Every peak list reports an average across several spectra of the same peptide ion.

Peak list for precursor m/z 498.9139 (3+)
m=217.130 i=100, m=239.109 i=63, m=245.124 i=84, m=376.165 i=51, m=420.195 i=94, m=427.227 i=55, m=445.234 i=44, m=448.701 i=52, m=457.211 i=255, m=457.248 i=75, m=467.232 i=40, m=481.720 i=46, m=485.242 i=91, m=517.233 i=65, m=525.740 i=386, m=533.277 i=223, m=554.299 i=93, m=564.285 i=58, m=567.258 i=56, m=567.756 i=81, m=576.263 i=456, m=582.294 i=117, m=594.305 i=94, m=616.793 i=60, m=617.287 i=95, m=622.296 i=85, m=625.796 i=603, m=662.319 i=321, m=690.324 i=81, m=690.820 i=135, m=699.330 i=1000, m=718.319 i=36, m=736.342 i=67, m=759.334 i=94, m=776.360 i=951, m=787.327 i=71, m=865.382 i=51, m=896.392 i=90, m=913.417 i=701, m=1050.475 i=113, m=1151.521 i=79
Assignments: 420.20 = y3+ +NMR, 533.28 = y4+ +L, 662.32 = y5+ +E, 776.36 = y6+ +N, 913.42 = y7+ +H, 457.21 = y7++, 1050.48 = y8+ +H, 525.74 = y8++, 1151.52 = y9+ +T, 576.26 = y9++, 625.80 = y10++ +V, 699.33 = y11++ +F, 245.12 = b2+ +PF, 445.23 = b4+ +VT, 582.29 = b5+ +H, 481.72 = b8++ +HNE, 759.33 = y6-NH3+, 896.39 = y7-NH3+, 448.70 = y7-NH3++, 567.26 = y9-H2O++, 616.79 = y10-H2O++, 617.29 = y10-NH3++, 690.32 = y11-H2O++, 690.82 = y11-NH3++, 427.23 = b4-H2O+, 564.29 = b5-H2O+, 217.13 = a2+, 554.30 = a5+, 239.11 = int. TH, 376.17 = int. THH, 485.24 = int. FVTH
Proposed peptides:
- PFVTHHNELNMR [99%]
Modified residues: none | Chemical formula: C65H99N21O18S | Bonds covered: 9 of 11 | Order not fixed by the main ion series: N10-R12

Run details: Biological source: Zea mays. Precursors were fragmented using CID.